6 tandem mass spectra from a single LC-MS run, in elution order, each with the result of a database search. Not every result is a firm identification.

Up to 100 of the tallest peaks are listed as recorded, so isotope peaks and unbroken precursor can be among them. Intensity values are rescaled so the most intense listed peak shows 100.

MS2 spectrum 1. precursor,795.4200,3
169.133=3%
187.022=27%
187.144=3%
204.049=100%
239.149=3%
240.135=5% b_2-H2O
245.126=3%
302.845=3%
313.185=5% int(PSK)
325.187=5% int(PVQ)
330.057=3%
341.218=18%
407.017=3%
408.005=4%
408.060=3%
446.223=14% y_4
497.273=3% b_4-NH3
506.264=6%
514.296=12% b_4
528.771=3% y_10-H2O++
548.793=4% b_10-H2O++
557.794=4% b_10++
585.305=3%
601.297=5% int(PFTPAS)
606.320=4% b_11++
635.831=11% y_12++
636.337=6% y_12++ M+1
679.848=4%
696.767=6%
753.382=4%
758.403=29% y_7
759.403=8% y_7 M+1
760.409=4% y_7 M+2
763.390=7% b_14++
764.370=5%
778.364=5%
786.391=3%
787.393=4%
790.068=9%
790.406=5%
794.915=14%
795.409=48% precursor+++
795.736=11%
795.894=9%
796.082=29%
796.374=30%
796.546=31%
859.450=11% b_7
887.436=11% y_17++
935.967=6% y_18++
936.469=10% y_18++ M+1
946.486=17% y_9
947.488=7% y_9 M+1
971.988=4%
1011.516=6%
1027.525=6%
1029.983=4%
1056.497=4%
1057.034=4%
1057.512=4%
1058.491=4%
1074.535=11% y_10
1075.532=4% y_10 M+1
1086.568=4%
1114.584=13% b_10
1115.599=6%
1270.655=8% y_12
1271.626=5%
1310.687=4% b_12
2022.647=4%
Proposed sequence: KEQKPFTPASPVQSTPSKPSDK
Est. probability: 90%
Not ruled out: none close
Chemical formula: C105H170N28O35
Error: -0.1 ppm

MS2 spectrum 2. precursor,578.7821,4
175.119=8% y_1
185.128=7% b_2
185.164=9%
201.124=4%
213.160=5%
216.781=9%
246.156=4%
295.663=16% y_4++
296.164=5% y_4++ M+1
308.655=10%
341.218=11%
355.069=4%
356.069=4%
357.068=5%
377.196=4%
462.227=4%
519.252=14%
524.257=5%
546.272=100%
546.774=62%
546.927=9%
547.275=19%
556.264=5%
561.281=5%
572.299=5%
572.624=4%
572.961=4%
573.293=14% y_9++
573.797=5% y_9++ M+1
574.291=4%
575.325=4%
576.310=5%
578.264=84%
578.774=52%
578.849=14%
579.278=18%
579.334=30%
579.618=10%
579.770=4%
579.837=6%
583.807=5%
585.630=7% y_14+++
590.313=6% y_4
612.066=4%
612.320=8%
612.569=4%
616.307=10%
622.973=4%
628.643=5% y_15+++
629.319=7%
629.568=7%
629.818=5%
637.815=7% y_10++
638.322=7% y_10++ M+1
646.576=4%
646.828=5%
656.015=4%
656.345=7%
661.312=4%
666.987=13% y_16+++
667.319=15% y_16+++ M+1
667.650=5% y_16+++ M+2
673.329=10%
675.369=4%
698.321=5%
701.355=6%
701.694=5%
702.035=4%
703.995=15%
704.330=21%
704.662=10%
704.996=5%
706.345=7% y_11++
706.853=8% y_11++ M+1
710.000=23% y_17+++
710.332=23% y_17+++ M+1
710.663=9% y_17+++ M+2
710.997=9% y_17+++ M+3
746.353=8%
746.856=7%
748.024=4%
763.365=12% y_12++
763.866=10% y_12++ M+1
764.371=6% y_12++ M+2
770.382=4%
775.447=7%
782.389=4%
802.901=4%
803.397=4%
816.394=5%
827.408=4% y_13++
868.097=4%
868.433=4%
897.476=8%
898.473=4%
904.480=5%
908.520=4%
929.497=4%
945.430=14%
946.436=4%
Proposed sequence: ALEDETKNHEAQIQDMRQR
Est. probability: 99%
Not ruled out: none close
Chemical formula: C93H154N32O35S
Error: +0.8 ppm

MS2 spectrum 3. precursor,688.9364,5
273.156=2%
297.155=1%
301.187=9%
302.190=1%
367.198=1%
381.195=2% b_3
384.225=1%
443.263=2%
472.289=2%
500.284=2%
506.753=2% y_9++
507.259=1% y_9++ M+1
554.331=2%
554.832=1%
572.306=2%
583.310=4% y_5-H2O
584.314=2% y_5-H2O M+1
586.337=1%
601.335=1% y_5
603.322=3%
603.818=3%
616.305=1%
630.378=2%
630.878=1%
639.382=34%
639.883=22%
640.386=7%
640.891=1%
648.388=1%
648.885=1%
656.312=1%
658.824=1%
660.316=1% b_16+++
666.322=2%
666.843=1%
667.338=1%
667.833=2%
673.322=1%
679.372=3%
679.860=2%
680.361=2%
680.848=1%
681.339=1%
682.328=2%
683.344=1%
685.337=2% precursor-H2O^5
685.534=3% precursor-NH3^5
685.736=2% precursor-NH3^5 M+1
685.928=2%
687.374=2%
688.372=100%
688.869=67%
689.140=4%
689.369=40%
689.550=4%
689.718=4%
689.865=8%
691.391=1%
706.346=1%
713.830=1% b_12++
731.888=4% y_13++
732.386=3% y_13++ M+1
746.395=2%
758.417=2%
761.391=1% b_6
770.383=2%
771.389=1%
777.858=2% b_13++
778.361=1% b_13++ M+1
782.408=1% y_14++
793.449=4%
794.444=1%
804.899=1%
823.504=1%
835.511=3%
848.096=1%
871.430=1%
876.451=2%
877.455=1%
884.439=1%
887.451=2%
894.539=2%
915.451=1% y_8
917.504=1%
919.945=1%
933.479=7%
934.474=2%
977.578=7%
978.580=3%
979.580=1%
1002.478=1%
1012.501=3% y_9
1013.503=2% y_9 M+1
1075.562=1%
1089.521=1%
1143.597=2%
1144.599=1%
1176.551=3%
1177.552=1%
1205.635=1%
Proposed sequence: SHRPPWSSDTFQQWHTPPQKPGEQPQQTK
Est. probability: 90%
Not ruled out: none close
Chemical formula: C153H222N46O46
Error: +0.3 ppm

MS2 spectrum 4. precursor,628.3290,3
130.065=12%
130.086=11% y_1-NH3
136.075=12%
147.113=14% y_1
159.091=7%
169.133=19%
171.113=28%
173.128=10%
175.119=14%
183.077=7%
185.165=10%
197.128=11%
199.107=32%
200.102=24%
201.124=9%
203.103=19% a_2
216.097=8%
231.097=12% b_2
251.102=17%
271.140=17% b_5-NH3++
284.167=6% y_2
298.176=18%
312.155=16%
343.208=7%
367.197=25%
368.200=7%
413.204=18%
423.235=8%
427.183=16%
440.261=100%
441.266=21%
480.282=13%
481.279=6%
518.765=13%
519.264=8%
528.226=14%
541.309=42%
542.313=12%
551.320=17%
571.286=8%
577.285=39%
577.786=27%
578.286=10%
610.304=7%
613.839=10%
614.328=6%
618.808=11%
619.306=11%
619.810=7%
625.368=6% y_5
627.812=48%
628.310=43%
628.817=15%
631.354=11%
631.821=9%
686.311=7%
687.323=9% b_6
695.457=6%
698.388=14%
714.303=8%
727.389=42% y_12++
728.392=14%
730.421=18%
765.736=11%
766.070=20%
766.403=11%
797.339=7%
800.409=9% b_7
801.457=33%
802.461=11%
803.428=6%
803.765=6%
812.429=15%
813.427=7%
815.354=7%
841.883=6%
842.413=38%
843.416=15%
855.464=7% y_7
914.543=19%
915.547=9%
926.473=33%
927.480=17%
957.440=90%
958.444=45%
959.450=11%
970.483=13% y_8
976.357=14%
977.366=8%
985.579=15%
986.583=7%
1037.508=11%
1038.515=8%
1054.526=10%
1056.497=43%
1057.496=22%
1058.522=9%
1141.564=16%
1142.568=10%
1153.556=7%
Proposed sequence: TEAQKELLDTELDLHK
Est. probability: 90%
Not ruled out: none close
Chemical formula: C81H135N21O30
Error: -1.7 ppm
Looks chimeric with: TPVDDWTPPAR, charge 2, m/z 627.81; its peaks: 175.119 -> y_1, 199.107 -> b_2, 298.176 -> b_3, 343.208 -> y_3, 413.204 -> b_4, 440.261 -> y_4, 528.226 -> b_5, 541.309 -> y_5, 714.303 -> b_6, 815.354 -> b_7, 842.413 -> y_7, 957.440 -> y_8, 1056.497 -> y_9, 1153.556 -> y_10

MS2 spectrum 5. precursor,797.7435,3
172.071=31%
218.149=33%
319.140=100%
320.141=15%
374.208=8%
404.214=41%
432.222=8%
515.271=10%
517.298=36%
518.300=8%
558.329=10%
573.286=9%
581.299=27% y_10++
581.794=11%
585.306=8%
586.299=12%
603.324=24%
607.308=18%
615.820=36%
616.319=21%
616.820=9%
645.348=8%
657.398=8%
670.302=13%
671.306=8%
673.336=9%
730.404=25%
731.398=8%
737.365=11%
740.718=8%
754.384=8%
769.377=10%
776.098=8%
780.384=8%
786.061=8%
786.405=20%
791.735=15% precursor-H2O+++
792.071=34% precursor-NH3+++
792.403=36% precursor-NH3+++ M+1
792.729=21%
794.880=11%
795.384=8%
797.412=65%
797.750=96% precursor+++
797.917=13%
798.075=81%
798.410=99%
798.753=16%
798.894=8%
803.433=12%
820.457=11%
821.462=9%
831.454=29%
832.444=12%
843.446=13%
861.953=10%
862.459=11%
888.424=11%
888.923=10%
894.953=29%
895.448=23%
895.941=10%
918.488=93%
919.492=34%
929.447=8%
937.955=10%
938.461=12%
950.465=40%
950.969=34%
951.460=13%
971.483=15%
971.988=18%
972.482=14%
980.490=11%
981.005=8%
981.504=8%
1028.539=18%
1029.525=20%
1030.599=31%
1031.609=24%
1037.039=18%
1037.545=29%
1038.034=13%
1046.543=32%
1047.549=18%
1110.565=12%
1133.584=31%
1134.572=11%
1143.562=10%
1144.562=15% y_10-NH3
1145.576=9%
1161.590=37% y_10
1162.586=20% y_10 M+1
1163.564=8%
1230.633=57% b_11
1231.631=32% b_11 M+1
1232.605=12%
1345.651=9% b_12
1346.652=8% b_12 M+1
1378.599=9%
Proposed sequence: QSLNSWNSSLLDLETLSLQSR
Est. probability: 35%
Not ruled out: NEFLSPELVAAASAVADSLPFDK (prob. 5%)

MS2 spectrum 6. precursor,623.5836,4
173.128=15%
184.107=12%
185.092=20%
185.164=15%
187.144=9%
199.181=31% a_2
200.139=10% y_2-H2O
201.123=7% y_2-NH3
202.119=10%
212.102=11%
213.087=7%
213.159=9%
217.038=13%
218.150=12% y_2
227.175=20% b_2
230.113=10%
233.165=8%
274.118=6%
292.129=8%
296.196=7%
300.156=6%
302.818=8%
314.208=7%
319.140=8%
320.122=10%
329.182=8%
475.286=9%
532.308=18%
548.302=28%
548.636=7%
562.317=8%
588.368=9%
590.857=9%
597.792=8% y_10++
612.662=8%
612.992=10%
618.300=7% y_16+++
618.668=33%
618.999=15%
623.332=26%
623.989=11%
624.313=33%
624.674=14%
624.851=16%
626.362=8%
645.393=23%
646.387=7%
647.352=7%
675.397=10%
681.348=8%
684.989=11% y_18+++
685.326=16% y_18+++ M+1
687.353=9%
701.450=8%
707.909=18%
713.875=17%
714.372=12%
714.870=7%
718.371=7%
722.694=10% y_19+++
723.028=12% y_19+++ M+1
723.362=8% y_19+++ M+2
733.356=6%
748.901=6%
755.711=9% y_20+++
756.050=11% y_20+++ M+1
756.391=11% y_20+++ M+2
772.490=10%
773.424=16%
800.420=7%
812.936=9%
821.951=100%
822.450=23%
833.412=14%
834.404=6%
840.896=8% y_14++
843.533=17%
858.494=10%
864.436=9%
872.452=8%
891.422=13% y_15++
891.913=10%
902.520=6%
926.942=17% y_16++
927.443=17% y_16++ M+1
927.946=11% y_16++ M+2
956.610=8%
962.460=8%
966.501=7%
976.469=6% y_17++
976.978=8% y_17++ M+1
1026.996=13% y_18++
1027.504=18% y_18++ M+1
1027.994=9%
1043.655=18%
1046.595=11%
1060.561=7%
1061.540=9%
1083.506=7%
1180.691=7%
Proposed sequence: LLVITVATKENDGFHRFMNSAK
Est. probability: 90%
Not ruled out: none close
Chemical formula: C111H179N31O32S
Error: -0.0 ppm

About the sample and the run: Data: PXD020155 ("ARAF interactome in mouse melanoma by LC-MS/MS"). The specimen is from Mus musculus. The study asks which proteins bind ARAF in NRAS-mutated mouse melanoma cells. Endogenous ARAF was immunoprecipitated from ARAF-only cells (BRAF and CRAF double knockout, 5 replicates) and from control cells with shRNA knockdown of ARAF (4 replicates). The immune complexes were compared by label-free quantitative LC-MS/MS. Digested with trypsin. The instrument was Q Exactive HF-X, and the fragmentation method was HCD.